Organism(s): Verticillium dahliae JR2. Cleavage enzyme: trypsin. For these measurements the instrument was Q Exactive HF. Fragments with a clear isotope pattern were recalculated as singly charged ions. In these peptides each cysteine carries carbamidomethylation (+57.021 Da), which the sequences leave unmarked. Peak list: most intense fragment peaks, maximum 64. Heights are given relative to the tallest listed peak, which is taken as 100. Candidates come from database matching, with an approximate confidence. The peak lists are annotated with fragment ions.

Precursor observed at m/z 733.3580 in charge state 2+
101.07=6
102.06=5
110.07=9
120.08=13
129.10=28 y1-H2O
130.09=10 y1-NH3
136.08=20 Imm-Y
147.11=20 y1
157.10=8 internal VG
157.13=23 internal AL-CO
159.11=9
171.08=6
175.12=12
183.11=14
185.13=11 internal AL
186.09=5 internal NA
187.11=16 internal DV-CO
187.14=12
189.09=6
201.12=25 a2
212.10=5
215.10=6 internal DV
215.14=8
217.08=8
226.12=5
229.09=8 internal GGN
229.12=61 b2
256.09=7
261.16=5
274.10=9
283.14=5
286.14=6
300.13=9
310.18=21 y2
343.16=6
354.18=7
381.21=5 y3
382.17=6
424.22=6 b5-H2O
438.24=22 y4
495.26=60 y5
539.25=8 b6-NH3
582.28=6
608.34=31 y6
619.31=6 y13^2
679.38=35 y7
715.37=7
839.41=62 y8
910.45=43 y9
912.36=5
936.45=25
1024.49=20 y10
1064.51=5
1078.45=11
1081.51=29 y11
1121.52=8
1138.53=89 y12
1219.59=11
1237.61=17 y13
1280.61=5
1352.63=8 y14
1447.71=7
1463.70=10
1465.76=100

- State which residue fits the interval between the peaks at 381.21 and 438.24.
  The separation is 57.03, consistent with glycine (G) at residue mass 57.02.

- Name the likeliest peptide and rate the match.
  LDVGGNACALGGAYK, 0.99

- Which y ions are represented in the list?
  y1, y2, y3, y4, y5, y6, y7, y8, y9, y10, y11, y12, y13 and y14.

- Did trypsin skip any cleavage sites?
  The peptide contains none.

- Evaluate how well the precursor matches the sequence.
  m/z (calc) = 733.3588; error = -1.1 ppm.

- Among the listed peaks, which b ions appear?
  b2.